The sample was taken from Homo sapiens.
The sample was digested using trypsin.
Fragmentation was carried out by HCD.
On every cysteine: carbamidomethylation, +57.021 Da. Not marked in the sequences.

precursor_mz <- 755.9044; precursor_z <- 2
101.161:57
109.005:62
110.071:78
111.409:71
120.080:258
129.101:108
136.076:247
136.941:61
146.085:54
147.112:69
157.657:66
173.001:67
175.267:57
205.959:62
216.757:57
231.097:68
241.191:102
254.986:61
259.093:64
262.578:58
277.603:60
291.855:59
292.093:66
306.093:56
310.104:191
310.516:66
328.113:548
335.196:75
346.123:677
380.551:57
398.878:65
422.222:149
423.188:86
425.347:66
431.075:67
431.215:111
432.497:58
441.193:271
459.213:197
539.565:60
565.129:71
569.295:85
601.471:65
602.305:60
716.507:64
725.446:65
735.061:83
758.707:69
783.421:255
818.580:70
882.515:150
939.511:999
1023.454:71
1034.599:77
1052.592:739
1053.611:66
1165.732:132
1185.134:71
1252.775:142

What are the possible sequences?
1) [Acetyl]-ESSIIGVTLFSSTK (0.99)

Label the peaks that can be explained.
y1+ 147.11, y3+ 335.20, y4+ 422.22, y5+ 569.30, y7+ 783.42, y9+ 939.51, y10+ 1052.59, b2+ 259.09, b3+ 346.12, b4+ 459.21, y1-H2O+ 129.10, y10-H2O+ 1034.60, b3-H2O+ 328.11, b4-H2O+ 441.19, a2+ 231.10, a4+ 431.22, int FSST 423.19, F immonium 120.08

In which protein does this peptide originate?
Quinone oxidoreductase (CRYZ, Q08257), residues 263 to 276.